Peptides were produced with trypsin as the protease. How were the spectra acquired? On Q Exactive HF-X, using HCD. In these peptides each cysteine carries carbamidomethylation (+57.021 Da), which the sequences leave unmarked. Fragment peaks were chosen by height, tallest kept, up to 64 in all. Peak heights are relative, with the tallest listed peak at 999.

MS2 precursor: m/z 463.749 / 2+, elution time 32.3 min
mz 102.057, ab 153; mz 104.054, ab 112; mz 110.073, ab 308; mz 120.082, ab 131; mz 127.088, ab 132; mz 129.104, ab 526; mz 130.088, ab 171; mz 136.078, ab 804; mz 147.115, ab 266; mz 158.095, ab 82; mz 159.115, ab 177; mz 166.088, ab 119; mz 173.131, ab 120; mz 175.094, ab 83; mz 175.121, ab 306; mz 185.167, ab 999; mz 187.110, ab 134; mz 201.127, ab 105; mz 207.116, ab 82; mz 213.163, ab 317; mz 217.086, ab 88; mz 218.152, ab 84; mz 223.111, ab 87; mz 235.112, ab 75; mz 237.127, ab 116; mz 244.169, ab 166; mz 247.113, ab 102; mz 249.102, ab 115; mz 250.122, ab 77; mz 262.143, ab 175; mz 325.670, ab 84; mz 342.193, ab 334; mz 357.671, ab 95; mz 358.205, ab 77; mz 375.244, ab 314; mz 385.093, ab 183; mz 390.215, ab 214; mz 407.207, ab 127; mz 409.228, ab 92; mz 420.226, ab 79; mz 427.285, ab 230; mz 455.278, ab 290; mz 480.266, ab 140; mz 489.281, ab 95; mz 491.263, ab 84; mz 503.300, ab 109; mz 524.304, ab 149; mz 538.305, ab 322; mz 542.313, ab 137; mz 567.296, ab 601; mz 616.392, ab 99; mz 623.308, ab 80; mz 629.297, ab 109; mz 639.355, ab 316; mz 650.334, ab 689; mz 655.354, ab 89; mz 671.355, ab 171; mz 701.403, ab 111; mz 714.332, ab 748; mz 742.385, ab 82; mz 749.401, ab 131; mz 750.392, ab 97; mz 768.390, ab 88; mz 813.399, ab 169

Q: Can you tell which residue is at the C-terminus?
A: R = arginine.

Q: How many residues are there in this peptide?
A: Peptide length = 8 residues.

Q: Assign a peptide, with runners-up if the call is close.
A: IVM[Oxidation]SASFR
Posterior probability: 0.99

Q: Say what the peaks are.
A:
175.121: y1
409.228: y3
480.266: y4
567.296: y5
714.332: y6
357.671: y6(2+)
813.399: y7
407.207: y7(2+)
213.163: b2
158.095: y1-17
650.334: y6-64
325.670: y6-64(2+)
749.401: y7-64
342.193: b3-18
185.167: a2
104.054: Imm-M
120.082: Imm-F

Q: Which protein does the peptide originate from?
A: Deoxyguanosinetriphosphate triphosphohydrolase (MX635_02410, A0AAW8R726, Carnobacterium divergens), residues 36 to 43; it is shared, with other genes numbering 2.